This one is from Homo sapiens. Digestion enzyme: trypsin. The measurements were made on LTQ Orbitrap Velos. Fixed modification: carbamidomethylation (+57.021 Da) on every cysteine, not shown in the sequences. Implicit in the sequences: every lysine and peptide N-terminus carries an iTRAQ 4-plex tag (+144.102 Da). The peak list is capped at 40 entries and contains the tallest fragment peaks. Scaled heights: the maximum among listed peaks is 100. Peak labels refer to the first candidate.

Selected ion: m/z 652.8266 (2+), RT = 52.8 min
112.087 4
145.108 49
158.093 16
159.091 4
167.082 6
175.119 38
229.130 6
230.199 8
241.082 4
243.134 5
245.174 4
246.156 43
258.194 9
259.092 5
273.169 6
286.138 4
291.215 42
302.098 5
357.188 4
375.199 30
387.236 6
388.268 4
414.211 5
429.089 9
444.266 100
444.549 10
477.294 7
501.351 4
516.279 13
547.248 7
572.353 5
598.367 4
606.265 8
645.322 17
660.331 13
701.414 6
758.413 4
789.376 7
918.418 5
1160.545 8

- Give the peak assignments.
  - 175.119: y(1) +R
- 246.156: y(2) +A
- 375.199: y(3) +E
- 547.248: y(5) +GD
- 660.331: y(6) +L
- 789.376: y(7) +E
- 918.418: y(8) +E
- 258.194: b(1) +I
- 387.236: b(2) +E
- 516.279: b(3) +E
- 645.322: b(4) +E
- 758.413: b(5) +L
- 158.093: y(1)-NH3
- 229.130: y(2)-NH3
- 357.188: y(3)-H2O
- 230.199: a(1)
- 241.082: EE-H2O internal
- 243.134: EL internal
- 259.092: EE internal
- 286.138: LGD internal
- 302.098: GDE internal
- 112.087: imm. R-NH3
- 145.108: whole tag

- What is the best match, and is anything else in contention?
  IEEELGDEAR 99%

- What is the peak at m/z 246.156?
  m/z 246.156 corresponds to y(2), i.e. the last 2 residues (AR), charge 1+.

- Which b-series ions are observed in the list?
  b1, b2, b3, b4 and b5.